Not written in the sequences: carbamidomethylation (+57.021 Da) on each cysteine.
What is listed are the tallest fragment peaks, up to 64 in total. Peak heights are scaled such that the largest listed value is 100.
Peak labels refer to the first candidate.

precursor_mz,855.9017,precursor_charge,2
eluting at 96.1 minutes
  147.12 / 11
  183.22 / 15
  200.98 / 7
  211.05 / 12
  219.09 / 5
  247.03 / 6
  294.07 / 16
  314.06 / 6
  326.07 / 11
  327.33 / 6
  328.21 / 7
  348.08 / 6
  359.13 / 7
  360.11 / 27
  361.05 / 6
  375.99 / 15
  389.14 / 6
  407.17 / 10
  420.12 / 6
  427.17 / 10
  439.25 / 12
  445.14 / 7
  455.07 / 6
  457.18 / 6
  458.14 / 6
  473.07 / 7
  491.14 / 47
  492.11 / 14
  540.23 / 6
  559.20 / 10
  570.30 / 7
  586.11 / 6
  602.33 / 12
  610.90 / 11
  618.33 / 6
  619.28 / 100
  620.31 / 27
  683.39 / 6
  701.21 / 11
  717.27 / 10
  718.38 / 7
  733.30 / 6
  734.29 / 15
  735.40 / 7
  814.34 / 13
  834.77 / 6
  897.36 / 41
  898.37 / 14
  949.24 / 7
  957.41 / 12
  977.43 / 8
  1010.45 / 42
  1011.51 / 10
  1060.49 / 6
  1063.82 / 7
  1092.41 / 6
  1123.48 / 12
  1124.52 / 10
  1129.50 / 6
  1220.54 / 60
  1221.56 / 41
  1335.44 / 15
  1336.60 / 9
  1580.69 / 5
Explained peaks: y1 147.12 | y2 294.07 | y3 407.17 | y5 619.28 | y6 734.29 | y7 897.36 | y8 1010.45 | y9 1123.48 | y10 1220.54 | y10^2+ 610.90 | y11 1335.44 | y12^2+ 733.30 | b2 247.03 | b3 375.99 | b4 491.14 | b6 701.21 | b7 814.34 | b8 977.43 | b9 1092.41 | y3-H2O 389.14 | y6-NH3 717.27 | b4-H2O 473.07 | a2 219.09 | a3 348.08 | b4 isotope 492.11 | y5 isotope 620.31 | y6 isotope 735.40 | y7 isotope 898.37 | y8 isotope 1011.51 | y9 isotope 1124.52 | y10 isotope 1221.56 | y11 isotope 1336.60
Rank 1: MDEDPILYDPDIFK (near certain)
Mods: none
Elemental formula: C78H115N15O26S
Mass error: +1.8 ppm
Explained intensity: 70%
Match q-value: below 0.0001
Taxon: Filifactor alocis
Residues whose order the peaks leave open: M1-D2, P10-D11

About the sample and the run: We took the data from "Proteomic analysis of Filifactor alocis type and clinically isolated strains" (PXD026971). Sample from Filifactor alocis. The sample: material: cells; medium: fastidious anaerobe agar; time: 3 days; extract: tryptic digest (PreOmics iST). Proteolytic enzyme: trypsin. Instrument: Orbitrap Fusion (fragmentation by HCD). Fragment m/z values are accurate only to about 0.5.